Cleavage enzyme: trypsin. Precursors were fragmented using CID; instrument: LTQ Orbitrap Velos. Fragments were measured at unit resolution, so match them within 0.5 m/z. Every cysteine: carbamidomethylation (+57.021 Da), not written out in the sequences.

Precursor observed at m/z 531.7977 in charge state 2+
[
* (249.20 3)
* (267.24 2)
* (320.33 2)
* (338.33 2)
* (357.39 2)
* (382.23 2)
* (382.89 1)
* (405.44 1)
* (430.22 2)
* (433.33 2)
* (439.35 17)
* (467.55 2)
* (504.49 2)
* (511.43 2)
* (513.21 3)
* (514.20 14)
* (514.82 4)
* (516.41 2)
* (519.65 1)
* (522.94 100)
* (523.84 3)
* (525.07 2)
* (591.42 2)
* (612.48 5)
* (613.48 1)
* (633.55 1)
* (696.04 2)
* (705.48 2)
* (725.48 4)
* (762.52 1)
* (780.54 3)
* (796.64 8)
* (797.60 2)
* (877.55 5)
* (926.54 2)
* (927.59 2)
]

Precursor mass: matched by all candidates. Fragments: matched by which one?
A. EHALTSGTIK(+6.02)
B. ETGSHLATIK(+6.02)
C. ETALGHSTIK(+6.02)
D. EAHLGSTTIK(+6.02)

A - EHALTSGTIK(+6.02).

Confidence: almost certain, 99%
Explained peaks:
mz,ion
511.43,y5
612.48,y6
725.48,y7
796.64,y8
267.24,b2
433.33,b4-H2O
522.94,parent-H2O++
613.48,y6 iso1